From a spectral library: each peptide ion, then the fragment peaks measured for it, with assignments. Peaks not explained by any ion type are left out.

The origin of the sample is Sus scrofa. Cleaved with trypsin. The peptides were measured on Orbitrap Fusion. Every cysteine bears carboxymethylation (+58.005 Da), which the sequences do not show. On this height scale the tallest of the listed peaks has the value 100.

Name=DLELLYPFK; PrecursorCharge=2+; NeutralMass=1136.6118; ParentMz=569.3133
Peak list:
120.081(3) = immonium F
129.102(3) = y1-H2O+
130.087(2) = y1-NH3+
136.075(6) = immonium Y
147.113(7) = y1+
201.123(100) = a2+
211.108(2) = b2-H2O+
215.139(5) = internal-LE-CO
217.133(4) = internal-PF-CO
229.118(28) = b2+
233.128(2) = internal-YP-CO
243.134(7) = internal-LE
245.128(5) = internal-PF
261.123(1) = internal-YP
294.181(6) = y2+
330.165(1) = a3+
338.208(3) = internal-LEL-H2O
340.150(2) = b3-H2O+
356.219(5) = internal-LEL
358.161(27) = b3+
373.223(3) = y3-H2O+
391.234(63) = y3+
408.193(1) = internal-YPF
471.246(11) = b4+
536.288(3) = y4-H2O+
554.298(37) = y4+
667.381(23) = y5+
780.465(33) = y6+
891.493(6) = y7-H2O+
909.505(38) = y7+
Estimated confidence: 99%

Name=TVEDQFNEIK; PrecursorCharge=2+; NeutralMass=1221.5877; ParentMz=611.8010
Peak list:
129.102(4) = y1-H2O+
130.086(3) = y1-NH3+
147.113(6) = y1+
173.128(100) = a2+
201.124(25) = b2+
229.118(2) = internal-VE
244.093(3) = internal-DQ
260.197(5) = y2+
312.156(1) = b3-H2O+
330.167(3) = b3+
355.125(4) = internal-EDQ-H2O
371.230(2) = y3-H2O+
373.138(2) = internal-EDQ
389.240(3) = y3+
391.162(3) = internal-DQF
445.195(1) = b4+
486.256(1) = y4-NH3+
503.284(9) = y4+
561.279(1) = y9++
650.352(11) = y5+
760.399(1) = y6-H2O+
761.386(5) = y6-NH3+
778.412(10) = y6+
893.437(22) = y7+
1004.470(9) = y8-H2O+
1022.479(66) = y8+
1121.544(1) = y9+
Estimated confidence: 99%

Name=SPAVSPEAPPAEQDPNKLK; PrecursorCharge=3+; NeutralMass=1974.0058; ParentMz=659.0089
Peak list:
157.097(16) = a2+
169.097(6) = internal-PA
185.092(24) = b2+
227.102(5) = internal-PE
238.119(8) = b3-H2O+
256.130(60) = b3+
268.167(7) = internal-PAV
298.141(16) = internal-PEA
314.135(9) = internal-SPE
327.203(22) = a4+
337.188(6) = b4-H2O+
355.199(28) = b4+
385.171(15) = internal-SPEA
424.219(12) = b5-H2O+
442.231(20) = b5+
599.388(36) = y5+
610.325(5) = y11-NH3++
618.833(100) = y11++
638.277(23) = internal-PPAEQD
654.353(22) = y12++
668.326(8) = b7+
721.353(9) = b8-H2O+
739.361(25) = b8+
767.399(93) = y14++
810.915(67) = y15++
842.474(11) = y7+
860.444(14) = y16++
895.965(18) = y17++
1042.553(10) = y9+
1139.600(37) = y10+
1236.650(63) = y11+
1307.687(9) = y12+
Estimated confidence: 99%